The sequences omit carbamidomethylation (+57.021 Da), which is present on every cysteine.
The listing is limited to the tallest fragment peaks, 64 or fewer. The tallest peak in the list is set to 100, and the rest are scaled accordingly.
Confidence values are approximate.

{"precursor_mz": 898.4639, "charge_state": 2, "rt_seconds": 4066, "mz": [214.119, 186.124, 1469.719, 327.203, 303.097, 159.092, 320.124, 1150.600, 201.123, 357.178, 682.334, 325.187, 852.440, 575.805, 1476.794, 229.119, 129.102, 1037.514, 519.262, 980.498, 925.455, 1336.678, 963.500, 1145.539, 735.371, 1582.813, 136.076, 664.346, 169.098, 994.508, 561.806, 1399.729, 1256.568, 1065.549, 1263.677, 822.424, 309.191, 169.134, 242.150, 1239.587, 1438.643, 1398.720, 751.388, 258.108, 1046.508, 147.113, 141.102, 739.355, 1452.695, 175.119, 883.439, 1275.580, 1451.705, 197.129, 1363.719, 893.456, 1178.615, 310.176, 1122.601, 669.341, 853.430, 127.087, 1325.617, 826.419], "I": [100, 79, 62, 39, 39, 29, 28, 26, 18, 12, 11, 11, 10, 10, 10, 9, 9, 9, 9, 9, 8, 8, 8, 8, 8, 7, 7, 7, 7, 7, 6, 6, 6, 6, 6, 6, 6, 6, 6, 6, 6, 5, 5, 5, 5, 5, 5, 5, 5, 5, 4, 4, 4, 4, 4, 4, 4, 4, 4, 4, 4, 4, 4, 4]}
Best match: NVLPVQGYHGIQGLWD
Confidence: 99%
Mass error: +4.4 ppm | Cleavages seen: 7 of 15 | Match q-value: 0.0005 | Organism: Psylliodes chrysocephalus
Labelled peaks: 320.12 y2, 925.46 y8, 1145.54 y10, 1469.72 y13, 735.37 y13^2+, 1582.81 y14, 214.12 b2, 327.20 b3, 1065.55 b10, 1363.72 b13, 1476.79 b14, 1256.57 y11-NH3, 1451.71 y13-H2O, 1452.70 y13-NH3, 309.19 b3-H2O, 310.18 b3-NH3, 186.12 a2, 169.13 int(PV-CO), 197.13 int(PV), 242.15 int(IQ), 325.19 int(PVQ), 682.33 int(PVQGYH), 136.08 imm Y, 159.09 imm W

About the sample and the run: This sample is of Psylliodes chrysocephalus origin. The study asks whether the microRNA pathway regulates obligatory summer dormancy (aestivation) in the cabbage stem flea beetle. Female adults fed dsRNA against Dicer-1 and Drosha, or control dsRNA against GFP, were sampled before aestivation (5 days) and during aestivation (15 days), with controls also at 30 days. Whole-body proteomes were compared by label-free quantification. Sample details: material: whole body, adult females (pool of 4). Protein digestion was performed with trypsin. Which instrument and fragmentation? Q Exactive and HCD.